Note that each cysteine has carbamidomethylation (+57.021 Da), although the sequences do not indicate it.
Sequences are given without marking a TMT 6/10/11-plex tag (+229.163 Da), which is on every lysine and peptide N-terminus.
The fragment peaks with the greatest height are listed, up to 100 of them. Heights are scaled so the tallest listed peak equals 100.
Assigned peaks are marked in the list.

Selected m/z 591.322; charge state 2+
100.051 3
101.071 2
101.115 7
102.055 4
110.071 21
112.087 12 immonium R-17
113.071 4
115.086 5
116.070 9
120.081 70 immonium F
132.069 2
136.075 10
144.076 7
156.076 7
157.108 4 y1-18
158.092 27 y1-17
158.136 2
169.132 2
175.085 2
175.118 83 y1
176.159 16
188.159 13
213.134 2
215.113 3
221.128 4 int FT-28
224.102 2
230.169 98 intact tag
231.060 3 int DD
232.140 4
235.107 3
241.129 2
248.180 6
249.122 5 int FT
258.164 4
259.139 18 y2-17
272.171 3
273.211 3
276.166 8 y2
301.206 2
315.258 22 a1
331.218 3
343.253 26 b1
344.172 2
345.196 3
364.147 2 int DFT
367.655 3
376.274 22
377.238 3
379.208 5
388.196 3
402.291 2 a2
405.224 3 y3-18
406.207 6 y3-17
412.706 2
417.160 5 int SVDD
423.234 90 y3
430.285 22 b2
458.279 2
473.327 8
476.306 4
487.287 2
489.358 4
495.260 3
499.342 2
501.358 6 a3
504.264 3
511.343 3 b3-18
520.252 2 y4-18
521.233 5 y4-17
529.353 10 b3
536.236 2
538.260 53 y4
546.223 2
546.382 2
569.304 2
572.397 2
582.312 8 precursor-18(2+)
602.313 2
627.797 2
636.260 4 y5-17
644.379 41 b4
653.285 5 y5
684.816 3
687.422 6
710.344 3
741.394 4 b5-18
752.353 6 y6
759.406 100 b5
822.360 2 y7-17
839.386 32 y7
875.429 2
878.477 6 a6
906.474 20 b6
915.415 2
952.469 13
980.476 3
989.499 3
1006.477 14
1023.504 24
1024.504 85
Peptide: LSVDDFTR
Estimated probability: 0.99
From protein: V-type proton ATPase subunit S1 (NEMVEDRAFT_v1g243800, A7S9P7)
Measured neutral mass: 1180.629 Da
Order not fixed by the main ion series: none

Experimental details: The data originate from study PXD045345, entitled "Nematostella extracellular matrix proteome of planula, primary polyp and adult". The specimen is from Nematostella vectensis. Sample details: material: decellularized mesoglea (extracellular matrix). The protease used was trypsin. MS instrument: Q Exactive.